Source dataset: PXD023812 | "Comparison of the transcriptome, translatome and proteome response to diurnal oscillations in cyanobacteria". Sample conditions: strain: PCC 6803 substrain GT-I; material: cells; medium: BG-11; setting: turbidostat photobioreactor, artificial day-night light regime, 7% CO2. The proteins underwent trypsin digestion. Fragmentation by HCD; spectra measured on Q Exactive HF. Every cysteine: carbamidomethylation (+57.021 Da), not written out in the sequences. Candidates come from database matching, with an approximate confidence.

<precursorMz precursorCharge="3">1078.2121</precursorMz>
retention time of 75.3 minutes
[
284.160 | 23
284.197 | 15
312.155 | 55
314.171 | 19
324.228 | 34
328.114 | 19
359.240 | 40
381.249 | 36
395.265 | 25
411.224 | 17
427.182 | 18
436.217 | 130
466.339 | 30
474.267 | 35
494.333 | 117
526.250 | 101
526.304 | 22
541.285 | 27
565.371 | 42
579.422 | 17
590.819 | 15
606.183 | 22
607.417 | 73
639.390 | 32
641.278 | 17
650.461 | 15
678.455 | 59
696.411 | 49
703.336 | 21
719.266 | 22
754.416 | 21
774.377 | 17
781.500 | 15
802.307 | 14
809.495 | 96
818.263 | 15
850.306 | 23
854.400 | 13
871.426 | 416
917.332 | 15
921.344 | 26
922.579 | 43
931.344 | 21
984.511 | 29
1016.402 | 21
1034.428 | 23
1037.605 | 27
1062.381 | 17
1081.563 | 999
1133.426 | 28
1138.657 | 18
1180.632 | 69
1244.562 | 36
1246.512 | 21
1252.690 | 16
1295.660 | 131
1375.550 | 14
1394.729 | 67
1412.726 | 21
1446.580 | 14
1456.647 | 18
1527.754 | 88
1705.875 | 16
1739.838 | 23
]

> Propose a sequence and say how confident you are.
LGIPIIAMLDTNCDPDVVDVPIPANDDAIR
Confidence: confident

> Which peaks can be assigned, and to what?
mz,ion
1081.56,y10+
871.43,y8+
1295.66,y12+
436.22,y8++
494.33,b5+
526.25,int PDVVD
809.50,b8+
1527.75,b14+
607.42,b6+
1180.63,y11+
1394.73,y13+
678.46,b7+
312.16,int PDV
922.58,b9+
359.24,y3+
381.25,b4+
474.27,y4+
324.23,int IPI
639.39,int PIIAML
466.34,a5+
984.51,y9+
541.29,y10++
1037.61,b10+
395.27,int PIIA
1739.84,b16+
526.30,int PIIAM
1412.73,b13+
703.34,y6+
328.11,int DPD
314.17,int DVV
1138.66,b11+
427.18,int DPDV
411.22,int PDVV
579.42,a6+
774.38,y7+
1252.69,b12+
1705.88,y16+
781.50,a8+
284.20,b3+
590.82,y11++
650.46,a7+
854.40,y8-NH3+